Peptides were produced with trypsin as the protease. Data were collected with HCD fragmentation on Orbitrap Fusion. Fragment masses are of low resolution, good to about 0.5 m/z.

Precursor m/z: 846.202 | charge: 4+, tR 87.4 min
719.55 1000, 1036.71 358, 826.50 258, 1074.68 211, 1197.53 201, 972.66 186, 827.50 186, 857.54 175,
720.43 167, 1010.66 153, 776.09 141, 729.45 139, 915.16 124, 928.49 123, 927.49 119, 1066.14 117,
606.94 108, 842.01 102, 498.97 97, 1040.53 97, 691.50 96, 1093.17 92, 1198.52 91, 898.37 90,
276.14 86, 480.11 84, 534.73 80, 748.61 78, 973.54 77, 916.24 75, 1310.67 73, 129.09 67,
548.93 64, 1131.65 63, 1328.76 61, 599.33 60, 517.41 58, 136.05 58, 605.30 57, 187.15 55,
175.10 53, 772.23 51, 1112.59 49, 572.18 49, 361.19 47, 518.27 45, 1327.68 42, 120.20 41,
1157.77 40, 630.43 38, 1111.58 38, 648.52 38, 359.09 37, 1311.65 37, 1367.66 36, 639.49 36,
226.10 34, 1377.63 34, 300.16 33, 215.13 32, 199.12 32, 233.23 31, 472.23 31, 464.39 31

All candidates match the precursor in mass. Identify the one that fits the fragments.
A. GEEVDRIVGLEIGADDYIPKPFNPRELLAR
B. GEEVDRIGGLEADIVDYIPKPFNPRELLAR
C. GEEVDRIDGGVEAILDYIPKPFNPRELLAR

A, namely GEEVDRIVGLEIGADDYIPKPFNPRELLAR.

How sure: 0.99
Peak identities: imm(F) 120.20, imm(Y) 136.05, y1 175.10, b2 187.15, y3 359.09, y4 472.23, b11^2+ 599.33, y10^2+ 606.94, y18^3+ 691.50, y12^2+ 719.55, y19^3+ 729.45, y20^3+ 772.23, y13^2+ 776.09, precursor-H2O^4+ 842.01, y14^2+ 857.54, b8 898.37, y15^2+ 915.16, a9 927.49, y16^2+ 972.66, y18^2+ 1036.71, a10 or b28-H2O^3+ 1040.53, y28^3+ 1066.14, y19^2+ 1093.17, y20^2+ 1157.77, b11 1197.53, b11 13C 1198.52, b12 1310.67, b12 13C 1311.65, b13 1367.66